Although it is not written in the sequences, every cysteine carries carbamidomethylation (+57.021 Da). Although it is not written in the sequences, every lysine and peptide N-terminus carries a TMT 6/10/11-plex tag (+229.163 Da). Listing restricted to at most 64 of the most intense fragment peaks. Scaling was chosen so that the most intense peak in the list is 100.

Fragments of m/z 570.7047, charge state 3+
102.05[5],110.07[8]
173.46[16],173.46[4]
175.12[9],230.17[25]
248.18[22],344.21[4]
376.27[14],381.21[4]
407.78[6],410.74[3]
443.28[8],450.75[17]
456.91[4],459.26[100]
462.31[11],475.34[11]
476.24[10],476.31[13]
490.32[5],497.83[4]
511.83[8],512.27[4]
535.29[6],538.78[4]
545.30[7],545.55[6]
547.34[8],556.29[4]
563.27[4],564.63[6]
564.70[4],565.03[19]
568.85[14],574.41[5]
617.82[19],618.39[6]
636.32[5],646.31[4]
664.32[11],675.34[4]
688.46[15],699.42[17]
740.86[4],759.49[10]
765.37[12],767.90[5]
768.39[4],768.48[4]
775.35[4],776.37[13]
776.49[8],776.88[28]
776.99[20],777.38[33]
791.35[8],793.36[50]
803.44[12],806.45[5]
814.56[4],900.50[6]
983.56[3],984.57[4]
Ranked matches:
- KLNHANVVK 0.99
Calculated monoisotopic mass: 1709.0921 Da | Precursor mass error: +0.1 ppm | Backbone bonds with an ion: 6 of 8 | Measured neutral mass: 1709.092 Da | Residues whose order the peaks leave open: K1-N3
Marked peaks:
y1	376.27
y2	475.34
y3	574.41
y4	688.46
y5	759.49
b3	814.56
b3++	407.78
b4++	476.31
b5++	511.83
b6++	568.85
b7++	618.39
prec-H2O+++	564.70
prec-NH3+++	565.03
immonium H	110.07
whole tag	230.17

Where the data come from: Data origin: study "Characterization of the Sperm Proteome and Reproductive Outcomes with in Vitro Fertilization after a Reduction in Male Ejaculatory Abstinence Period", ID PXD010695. Biological source: Homo sapiens. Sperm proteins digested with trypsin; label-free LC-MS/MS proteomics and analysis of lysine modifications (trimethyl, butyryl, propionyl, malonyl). The sample: material: sperm from semen; clinical group: normal. Peptides were generated by digestion with trypsin. Run on Orbitrap Fusion, fragmented with HCD.